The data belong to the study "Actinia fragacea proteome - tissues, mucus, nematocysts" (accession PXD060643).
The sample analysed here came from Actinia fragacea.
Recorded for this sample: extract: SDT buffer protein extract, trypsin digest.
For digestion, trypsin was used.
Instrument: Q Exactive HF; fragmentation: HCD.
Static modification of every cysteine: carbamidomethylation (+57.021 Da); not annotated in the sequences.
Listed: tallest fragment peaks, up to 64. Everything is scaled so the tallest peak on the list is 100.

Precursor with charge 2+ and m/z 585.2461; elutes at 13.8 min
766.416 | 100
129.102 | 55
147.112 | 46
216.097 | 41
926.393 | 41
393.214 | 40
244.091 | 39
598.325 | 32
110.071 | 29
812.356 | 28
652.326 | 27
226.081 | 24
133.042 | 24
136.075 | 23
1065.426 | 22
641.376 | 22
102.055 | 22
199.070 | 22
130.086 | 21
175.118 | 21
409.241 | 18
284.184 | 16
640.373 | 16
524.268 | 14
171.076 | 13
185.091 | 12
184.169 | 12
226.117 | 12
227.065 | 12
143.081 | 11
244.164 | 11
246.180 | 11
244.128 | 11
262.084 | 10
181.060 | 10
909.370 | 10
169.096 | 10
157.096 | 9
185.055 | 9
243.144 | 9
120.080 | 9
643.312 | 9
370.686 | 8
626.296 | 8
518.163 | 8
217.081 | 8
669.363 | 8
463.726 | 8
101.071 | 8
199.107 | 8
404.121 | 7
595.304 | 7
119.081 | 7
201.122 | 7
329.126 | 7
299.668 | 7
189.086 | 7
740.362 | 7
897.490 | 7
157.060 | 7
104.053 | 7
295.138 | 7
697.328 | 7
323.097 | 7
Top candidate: NENCGADYVK (confident)
Cleavages seen: 8 of 9
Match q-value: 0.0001
Neutral mass: 1168.478 Da
Order not shown by the fragments: N1-E2
Matched peaks: 129.102 y1-H2O, 147.112 y1, 216.097 a2, 926.393 y8, 244.091 b2, 812.356 y7, 652.326 y6, 226.081 b2-H2O, 133.042 imm C(cam), 136.075 imm Y, 102.055 imm E, 130.086 y1-NH3, 409.241 y3, 524.268 y4, 227.065 b2-NH3, 246.180 y2, 909.370 y8-NH3, 518.163 b4, 404.121 internal-ENC, 595.304 y5